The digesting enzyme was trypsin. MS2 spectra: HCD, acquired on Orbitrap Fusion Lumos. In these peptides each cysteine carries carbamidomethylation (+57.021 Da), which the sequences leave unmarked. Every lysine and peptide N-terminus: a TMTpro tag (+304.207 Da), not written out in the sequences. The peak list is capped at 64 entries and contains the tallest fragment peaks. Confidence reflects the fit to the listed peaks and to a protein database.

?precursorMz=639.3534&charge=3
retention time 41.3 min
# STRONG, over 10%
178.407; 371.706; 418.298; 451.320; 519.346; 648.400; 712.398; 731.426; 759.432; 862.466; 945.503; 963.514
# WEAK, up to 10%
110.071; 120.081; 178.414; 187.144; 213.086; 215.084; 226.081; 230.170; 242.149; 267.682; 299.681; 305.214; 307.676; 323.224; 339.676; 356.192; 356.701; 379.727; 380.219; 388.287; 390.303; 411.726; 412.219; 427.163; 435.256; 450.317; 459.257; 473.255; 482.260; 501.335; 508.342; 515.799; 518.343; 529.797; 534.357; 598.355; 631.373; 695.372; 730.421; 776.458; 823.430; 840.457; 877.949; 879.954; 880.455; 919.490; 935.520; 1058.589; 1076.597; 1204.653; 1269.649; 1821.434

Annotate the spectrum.
731.426 b4 | 519.346 b2 | 451.320 y1 | 945.503 b6-H2O | 963.514 b6 | 862.466 b5 | 418.298 b1 | 712.398 y3 | 648.400 y3-CH4SO | 598.355 y2 | 534.357 y2-CH4SO | 305.214 tag ion | 840.457 y4 | 823.430 y4-NH3 | 776.458 y4-CH4SO | 1076.597 b7 | 213.086 internal-PD | 501.335 b2-H2O | 242.149 internal-LQ | 390.303 a1 | 267.682 y2-CH4SO++ | 695.372 y3-NH3 | 356.701 y3++ | 1204.653 b8 | 1058.589 b7-H2O | 299.681 y2++ | 412.219 y4-NH3++ | 935.520 a6 | 356.192 internal-LQN

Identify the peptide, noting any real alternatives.
ITPDMTLQNM[+15.9949]K
Confidence in the match: 99%

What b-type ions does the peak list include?
b1, b2, b4, b5, b6, b7 and b8.

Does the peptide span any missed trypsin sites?
No missed cleavages.

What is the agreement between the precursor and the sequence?
We calculate m/z 639.3541, so the error is -1.1 ppm.